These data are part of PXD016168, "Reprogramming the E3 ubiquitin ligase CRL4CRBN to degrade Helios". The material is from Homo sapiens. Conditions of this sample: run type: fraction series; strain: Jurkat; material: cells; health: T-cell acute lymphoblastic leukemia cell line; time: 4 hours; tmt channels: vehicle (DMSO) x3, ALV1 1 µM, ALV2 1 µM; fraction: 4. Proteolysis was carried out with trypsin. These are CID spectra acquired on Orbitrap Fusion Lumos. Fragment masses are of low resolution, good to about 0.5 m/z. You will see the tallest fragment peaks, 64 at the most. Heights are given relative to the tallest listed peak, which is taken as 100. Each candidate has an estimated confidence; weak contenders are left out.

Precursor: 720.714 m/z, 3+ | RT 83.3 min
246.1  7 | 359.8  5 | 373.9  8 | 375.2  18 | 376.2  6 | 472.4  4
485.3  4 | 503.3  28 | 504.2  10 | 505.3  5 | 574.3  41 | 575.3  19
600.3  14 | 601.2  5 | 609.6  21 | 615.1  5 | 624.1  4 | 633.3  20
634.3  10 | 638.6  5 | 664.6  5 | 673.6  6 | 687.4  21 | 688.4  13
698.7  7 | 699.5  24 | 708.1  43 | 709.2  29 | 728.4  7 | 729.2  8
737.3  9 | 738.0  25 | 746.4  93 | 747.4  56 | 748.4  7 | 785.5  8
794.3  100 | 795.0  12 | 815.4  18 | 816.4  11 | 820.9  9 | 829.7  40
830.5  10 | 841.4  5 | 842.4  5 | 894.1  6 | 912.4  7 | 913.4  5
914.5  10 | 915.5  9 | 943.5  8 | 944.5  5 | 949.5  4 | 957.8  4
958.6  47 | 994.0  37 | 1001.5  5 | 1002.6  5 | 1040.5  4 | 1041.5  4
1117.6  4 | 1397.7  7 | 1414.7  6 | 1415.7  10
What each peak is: 246.1: y(2); 375.2: y(3); 376.2: y(3) 13C; 472.4: y(8)^2; 485.3: y(4)-18; 503.3: y(4); 504.2: y(4) 13C; 505.3: b(2); 574.3: y(5); 575.3: y(5) 13C; 600.3: b(9)-18^2; 609.6: b(9)^2; 633.3: b(3); 634.3: b(3) 13C; 687.4: y(6); 708.1: y(13)^2; 737.3: b(11)^2; 746.4: b(4); 747.4: b(4) 13C; 794.3: b(12)^2; 815.4: y(7); 816.4: y(7) 13C; 820.9: b(13)-18^2 or b(13)-17^2; 829.7: b(13)^2; 914.5: b(6); 943.5: y(8); 944.5: y(8) 13C; 1001.5: b(7); 1397.7: y(13)-17; 1414.7: y(13)
Shortlist:
  [+229.1629]-FQQIPASDTQQLAQEAR, almost certain
Theoretical neutral mass: 2159.1174 Da
Bonds covered: 12 of 16
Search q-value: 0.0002
Order not fixed by the main ion series: F1-Q2, P5-A6, D8-T9, A16-R17